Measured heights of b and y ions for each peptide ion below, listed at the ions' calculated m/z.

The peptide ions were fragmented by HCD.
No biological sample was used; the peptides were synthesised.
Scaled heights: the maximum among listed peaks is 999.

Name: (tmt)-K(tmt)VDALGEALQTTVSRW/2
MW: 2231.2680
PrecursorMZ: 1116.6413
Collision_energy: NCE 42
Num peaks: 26
205.097 40 y1
361.198 70 y2
448.230 80 y3
547.299 80 y4
587.428 719 b1
621.877 999 b8++
648.346 90 y5
678.419 260 b9++
686.497 130 b2
742.448 120 b10++
749.394 80 y6
792.972 30 b11++
801.523 949 b3
872.561 220 b4
877.453 70 y7
985.645 150 b5
990.537 60 y8
1014.596 70 b15++
1042.666 90 b6
1061.574 260 y9
1171.709 270 b7
1242.746 180 b8
1247.638 80 y11
1355.830 90 b9
1360.722 100 y12
1431.759 330 y13

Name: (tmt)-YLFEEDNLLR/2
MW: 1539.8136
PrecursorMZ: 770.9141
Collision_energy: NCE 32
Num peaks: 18
175.119 559 y1
288.203 60 y2
393.234 509 b1
401.287 50 y3
506.318 350 b2
515.330 999 y4
630.357 190 y5
653.386 230 b3
759.400 190 y6
782.429 320 b4
888.442 140 y7
911.471 180 b5
1026.498 679 b6
1035.510 340 y8
1140.541 400 b7
1148.595 430 y9
1253.625 220 b8
1366.709 170 b9

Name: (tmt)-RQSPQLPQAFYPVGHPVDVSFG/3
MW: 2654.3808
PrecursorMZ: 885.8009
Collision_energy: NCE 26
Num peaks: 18
223.108 95 y2
310.140 41 y3
413.740 81 b5++
470.282 297 b6++
518.809 122 b7++
582.838 216 b8++
618.357 324 b9++
691.891 540 b10++
720.356 419 y7
773.422 999 b11++
858.923 95 y16++
871.483 297 b13++
899.994 243 b14++
914.437 81 y9
939.557 202 b6
968.523 945 b15++
1110.558 310 y11
1273.621 81 y12

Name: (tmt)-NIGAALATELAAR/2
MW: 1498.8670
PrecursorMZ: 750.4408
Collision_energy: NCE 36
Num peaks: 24
175.119 539 y1
246.156 70 y2
317.193 70 y3
344.213 999 b1
430.277 320 y4
457.297 290 b2
514.319 160 b3
559.320 30 y5
585.356 180 b4
656.393 280 b5
660.367 40 y6
731.405 80 y7
769.477 150 b6
840.514 100 b7
844.489 60 y8
915.526 70 y9
941.562 40 b8
986.563 50 y10
1043.584 240 y11
1070.604 80 b9
1156.668 90 y12
1183.688 20 b10
1254.725 20 b11
1325.763 10 b12

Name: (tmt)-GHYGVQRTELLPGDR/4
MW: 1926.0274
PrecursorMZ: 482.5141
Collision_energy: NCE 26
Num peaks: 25
175.119 120 y1
212.629 140 b2++
222.614 619 y4++
279.156 30 y5++
287.192 10 b1
294.161 70 b3++
322.671 120 b4++
343.193 10 b7+++
347.167 80 y3
372.206 30 b5++
419.889 230 b9+++
424.251 370 b2
444.220 999 y4
457.584 490 b10+++
495.279 200 b11+++
501.935 60 y13+++
557.304 30 y5
592.823 70 y10++
629.331 140 b9++
642.357 50 y11++
670.388 10 y6
670.868 210 y12++
685.873 460 b10++
742.415 190 b11++
752.399 60 y13++

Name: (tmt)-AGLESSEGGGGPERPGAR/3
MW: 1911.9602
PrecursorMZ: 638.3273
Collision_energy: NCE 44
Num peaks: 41
175.119 559 y1
200.619 20 y4++
246.156 40 y2
278.669 180 y5++
301.207 210 b1
303.178 60 y3
343.191 10 y6++
358.229 430 b2
391.717 40 y7++
400.230 999 y4
420.228 60 y8++
448.738 40 y9++
471.313 689 b3
477.249 40 y10++
505.760 230 y11++
556.331 60 y5
570.281 40 y12++
600.355 649 b4
613.797 30 y13++
657.313 140 y14++
687.387 330 b5
721.835 40 y15++
774.419 220 b6
778.377 30 y16++
782.427 10 y7
806.887 80 y17++
834.413 10 b16++
839.448 20 y8
869.932 60 b17++
896.470 20 y9
903.462 90 b7
953.491 10 y10
960.484 60 b8
1010.513 50 y11
1017.505 60 b9
1074.526 60 b10
1131.548 70 b11
1139.555 30 y12
1226.587 20 y13
1357.643 20 b13
1555.746 20 y16

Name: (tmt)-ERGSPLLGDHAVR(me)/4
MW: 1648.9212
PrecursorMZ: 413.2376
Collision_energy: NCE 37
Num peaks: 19
189.135 549 y1
248.653 320 y4++
258.161 50 b2++
286.671 110 b3++
288.203 360 y2
330.187 569 b4++
334.677 110 y6++
359.240 999 y3
378.714 90 b5++
379.212 70 y11+++
391.219 70 y7++
435.256 599 b6++
491.798 140 b7++
496.299 240 y4
520.309 120 b8++
577.822 869 b9++
668.347 190 y6
781.432 60 y7
869.504 100 b6

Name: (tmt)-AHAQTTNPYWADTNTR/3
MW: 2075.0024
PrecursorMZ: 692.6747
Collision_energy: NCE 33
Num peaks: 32
175.119 70 y1
219.637 100 b2++
255.155 90 b3++
276.167 40 y2
301.207 90 b1
319.185 999 b4++
369.708 390 b5++
390.210 60 y3
420.232 170 b6++
432.204 20 y7++
438.266 360 b2
477.254 849 b7++
491.257 460 y4
509.303 350 b3
513.736 10 y8++
525.780 310 b8++
562.262 230 y9++
606.284 230 y5
619.283 10 y10++
637.362 220 b4
677.321 509 y6
700.351 20 b10++
735.870 10 b11++
738.410 70 b5
839.457 60 b6
863.401 629 y7
953.500 230 b7
1026.464 160 y8
1123.517 360 y9
1213.616 10 b9
1237.560 60 y10
1338.607 10 y11

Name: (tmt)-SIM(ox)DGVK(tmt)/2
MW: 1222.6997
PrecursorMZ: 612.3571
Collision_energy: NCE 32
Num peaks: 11
317.202 210 b1
376.276 320 y1
430.286 160 b2
475.344 40 y2
532.366 999 y3
577.322 60 b3
647.393 80 y4
692.349 400 b4
794.428 70 y5
848.439 50 b6
907.512 50 y6

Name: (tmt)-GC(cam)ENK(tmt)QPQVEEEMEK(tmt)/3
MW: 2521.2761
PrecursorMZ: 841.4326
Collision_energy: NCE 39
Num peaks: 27
287.192 140 b1
376.276 779 y1
447.222 150 b2
505.318 370 y2
524.286 450 b5++
576.265 250 b3
588.316 999 b6++
636.359 430 y3
636.842 110 b7++
674.337 20 y9++
690.308 220 b4
700.871 649 b8++
750.406 200 b9++
765.401 250 y4
814.927 210 b10++
879.448 140 b11++
894.444 250 y5
943.970 130 b12++
1009.490 30 b13++
1023.487 290 y6
1047.566 100 b5
1074.011 40 b14++
1118.553 30 y14++
1122.555 170 y7
1175.624 210 b6
1250.614 30 y8
1347.666 260 y9